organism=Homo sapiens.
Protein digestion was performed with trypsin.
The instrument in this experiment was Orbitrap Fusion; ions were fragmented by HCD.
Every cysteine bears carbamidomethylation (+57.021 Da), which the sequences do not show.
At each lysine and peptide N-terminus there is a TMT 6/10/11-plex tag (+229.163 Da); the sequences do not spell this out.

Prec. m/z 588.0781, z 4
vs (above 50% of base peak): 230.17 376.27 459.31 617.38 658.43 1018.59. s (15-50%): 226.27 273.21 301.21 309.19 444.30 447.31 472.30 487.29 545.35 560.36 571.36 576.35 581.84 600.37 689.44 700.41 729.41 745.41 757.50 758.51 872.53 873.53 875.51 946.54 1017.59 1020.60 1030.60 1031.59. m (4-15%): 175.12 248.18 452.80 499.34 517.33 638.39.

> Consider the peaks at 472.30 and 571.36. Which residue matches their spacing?
The match is valine (V): gap 99.06, residue mass 99.07.

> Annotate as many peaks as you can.
y1 376.27, y4^2 452.80, y5^2 517.33, y6^2 581.84, y7^2 638.39, b2 472.30, b3 571.36, b4 700.41, a2 444.30, cleaved tag 230.17

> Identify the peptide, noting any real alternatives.
EIVEMNEIEEGKNK
Confidence: confident
Other candidates: none

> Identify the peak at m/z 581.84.
Peak at m/z 581.84, assigned y6^2: the last 6 residues (EEGKNK), charge 2+.

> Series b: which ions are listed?
b2, b3 and b4.

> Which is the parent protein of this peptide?
STE20-like serine/threonine-protein kinase (SLK, Q9H2G2), residues 604 to 617.

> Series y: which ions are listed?
y1, y4, y5, y6 and y7.